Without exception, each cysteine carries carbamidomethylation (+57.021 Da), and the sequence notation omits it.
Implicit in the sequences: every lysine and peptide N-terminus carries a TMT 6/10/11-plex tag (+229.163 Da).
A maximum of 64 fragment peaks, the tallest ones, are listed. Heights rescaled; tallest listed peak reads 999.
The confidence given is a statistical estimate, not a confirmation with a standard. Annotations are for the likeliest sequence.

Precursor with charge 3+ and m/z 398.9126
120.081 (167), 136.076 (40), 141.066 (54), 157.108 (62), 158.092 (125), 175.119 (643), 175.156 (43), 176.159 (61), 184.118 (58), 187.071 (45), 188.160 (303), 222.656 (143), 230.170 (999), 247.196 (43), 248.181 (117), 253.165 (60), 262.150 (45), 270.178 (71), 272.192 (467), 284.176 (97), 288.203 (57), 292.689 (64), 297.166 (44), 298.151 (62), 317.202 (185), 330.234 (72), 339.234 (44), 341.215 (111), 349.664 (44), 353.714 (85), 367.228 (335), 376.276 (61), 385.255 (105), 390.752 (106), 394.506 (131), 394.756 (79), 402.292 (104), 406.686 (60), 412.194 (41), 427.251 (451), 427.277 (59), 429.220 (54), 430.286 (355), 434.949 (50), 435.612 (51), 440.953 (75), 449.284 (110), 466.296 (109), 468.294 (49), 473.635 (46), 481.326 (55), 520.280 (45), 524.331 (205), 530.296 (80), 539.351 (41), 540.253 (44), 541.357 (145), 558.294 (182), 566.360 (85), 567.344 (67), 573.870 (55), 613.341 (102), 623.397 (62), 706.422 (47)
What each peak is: y1 (175.119), y3 2+ (222.656), b1 (367.228), b1 2+ (184.118), b2 (466.296), y1-H2O (157.108), y1-NH3 (158.092), y3-NH3 (427.277), y5-NH3 (613.341), a1 (339.234), tag ion (230.170)
Possible sequences:
- HVVGEIRR (confidence 85%)
Calculated monoisotopic mass: 1193.7196 Da
Mass error: -3.0 ppm
Bond coverage: 4 of 7
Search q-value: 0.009
From protein: Galactokinase (GALK1, P51570)
Location: 280-287
Observed mass: 1193.716 Da
Order taken from the database: V3-E5, I6-R7

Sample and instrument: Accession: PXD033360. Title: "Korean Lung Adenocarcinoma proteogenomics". Origin (species): Homo sapiens. Conditions of this sample: material: lung tissue; clinical group: never-smoker lung adenocarcinoma without EGFR or ALK alteration; extract: tryptic peptides, high-pH reversed-phase fraction, global proteome; fraction: 15. The proteins had been digested by trypsin. Tandem mass spectra were obtained on Q Exactive by means of HCD fragmentation.